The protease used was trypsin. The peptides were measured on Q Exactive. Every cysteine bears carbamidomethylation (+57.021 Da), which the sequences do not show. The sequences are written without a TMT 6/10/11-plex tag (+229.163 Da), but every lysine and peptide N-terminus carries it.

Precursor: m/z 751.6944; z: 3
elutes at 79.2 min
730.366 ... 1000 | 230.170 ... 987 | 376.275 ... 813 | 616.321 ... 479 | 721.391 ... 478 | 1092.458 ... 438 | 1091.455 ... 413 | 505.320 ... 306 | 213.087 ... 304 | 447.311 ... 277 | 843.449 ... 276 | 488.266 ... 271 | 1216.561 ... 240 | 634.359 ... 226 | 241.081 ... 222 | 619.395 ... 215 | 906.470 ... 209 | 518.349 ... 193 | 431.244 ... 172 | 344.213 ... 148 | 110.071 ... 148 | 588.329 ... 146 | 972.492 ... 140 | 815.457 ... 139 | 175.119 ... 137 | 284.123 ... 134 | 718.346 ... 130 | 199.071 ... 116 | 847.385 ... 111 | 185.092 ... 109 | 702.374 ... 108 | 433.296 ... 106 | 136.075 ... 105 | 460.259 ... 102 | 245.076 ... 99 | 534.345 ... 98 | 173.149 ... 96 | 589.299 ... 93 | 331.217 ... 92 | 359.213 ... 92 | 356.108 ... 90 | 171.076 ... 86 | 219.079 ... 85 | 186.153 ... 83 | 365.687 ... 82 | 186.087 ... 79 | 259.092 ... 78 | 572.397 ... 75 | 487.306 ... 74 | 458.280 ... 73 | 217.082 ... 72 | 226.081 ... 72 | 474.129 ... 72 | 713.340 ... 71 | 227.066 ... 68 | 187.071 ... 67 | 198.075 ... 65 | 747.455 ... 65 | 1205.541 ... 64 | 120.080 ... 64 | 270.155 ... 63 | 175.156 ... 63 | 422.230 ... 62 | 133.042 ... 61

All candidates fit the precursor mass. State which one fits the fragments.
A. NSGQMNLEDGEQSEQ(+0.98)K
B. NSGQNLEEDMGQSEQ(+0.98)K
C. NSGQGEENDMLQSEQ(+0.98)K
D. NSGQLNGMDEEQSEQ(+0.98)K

Option B, NSGQNLEEDMGQSEQ(+0.98)K.

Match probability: 99%
Fragment ions: GQ internal = 186.087, SE-H2O internal = 199.071, SE internal = 217.082, ED-H2O internal = 227.066, tag ion = 230.170, EE-H2O internal = 241.081, ED internal = 245.076, EE internal = 259.092, b1 = 344.213, y1 = 376.275, b2 = 431.244, y2-H2O = 487.306, b3 = 488.266, y2 = 505.320, a4 = 588.329, b4 = 616.321, y3 = 634.359, a5 = 702.374, b5-NH3 = 713.340, y4 = 721.391, b5 = 730.366, a6 = 815.457, b6 = 843.449, y6 = 906.470, b7 = 972.492, b9 = 1216.561